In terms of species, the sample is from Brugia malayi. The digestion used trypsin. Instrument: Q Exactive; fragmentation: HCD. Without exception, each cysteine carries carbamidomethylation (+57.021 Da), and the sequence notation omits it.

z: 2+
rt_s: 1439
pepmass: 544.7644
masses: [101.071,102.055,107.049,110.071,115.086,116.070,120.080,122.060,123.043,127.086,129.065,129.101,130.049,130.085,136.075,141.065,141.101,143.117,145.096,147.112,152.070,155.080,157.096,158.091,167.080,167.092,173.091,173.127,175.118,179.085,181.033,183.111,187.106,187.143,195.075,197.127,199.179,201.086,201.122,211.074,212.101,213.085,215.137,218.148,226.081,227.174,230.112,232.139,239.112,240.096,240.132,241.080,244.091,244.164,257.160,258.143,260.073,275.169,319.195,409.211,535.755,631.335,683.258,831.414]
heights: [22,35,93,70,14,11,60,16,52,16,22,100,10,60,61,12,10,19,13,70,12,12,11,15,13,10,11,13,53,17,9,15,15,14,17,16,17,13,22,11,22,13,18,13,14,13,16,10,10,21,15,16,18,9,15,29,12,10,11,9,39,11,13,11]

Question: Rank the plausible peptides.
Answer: QEAENEIQK (confidence 98%)

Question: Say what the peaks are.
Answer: a(1)+ 101.07 | immonium E 102.06 | y(1)-H2O+ 129.10 | y(1)-NH3+ 130.09 | y(1)+ 147.11 | a(2)+ 230.11 | b(2)-H2O+ 240.10 | b(2)-NH3+ 241.08 | y(2)-H2O+ 257.16 | y(2)-NH3+ 258.14 | y(2)+ 275.17 | prec-H2O++ 535.76 | y(5)+ 631.34 | b(6)-H2O+ 683.26 | y(7)+ 831.41

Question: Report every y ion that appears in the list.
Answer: y1, y2, y5 and y7.